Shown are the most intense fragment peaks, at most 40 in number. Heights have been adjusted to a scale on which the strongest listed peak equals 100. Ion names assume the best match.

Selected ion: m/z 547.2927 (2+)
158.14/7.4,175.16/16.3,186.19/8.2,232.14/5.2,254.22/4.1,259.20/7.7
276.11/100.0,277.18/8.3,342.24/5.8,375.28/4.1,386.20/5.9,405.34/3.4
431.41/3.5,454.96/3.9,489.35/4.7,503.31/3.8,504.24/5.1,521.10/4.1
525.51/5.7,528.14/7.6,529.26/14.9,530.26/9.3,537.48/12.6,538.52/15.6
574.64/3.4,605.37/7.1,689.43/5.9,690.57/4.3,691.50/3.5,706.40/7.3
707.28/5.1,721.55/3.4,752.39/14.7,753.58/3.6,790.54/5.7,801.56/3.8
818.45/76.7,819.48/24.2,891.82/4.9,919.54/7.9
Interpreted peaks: {"y1": 175.16, "y2": 276.11, "y3": 405.34, "y4": 504.24, "y5": 605.37, "y6": 752.39, "y7++": 454.96, "b2": 186.19, "b3": 342.24, "b4": 489.35, "b6": 689.43, "b7": 818.45, "b8": 919.54, "y2-NH3": 259.20, "b7-NH3": 801.56, "a7": 790.54, "precursor-H2O++": 538.52, "y6 iso1": 753.58, "b7 iso1": 819.48}
Shortlist:
1. ANRFTVETR (prob. 0.99)
PTMs: none
Formula: C46H76N16O15
Error: +3.0 ppm
Explained intensity: 71%
Backbone bonds with an ion: 7 of 8
Taxon: Mus musculus

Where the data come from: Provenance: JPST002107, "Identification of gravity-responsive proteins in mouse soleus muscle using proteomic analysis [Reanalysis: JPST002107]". Taxon: Mus musculus. Cleaved with trypsin. Fragmentation: CID; instrument: LTQ Orbitrap Elite. The fragment scans are low resolution (about ±0.5 m/z).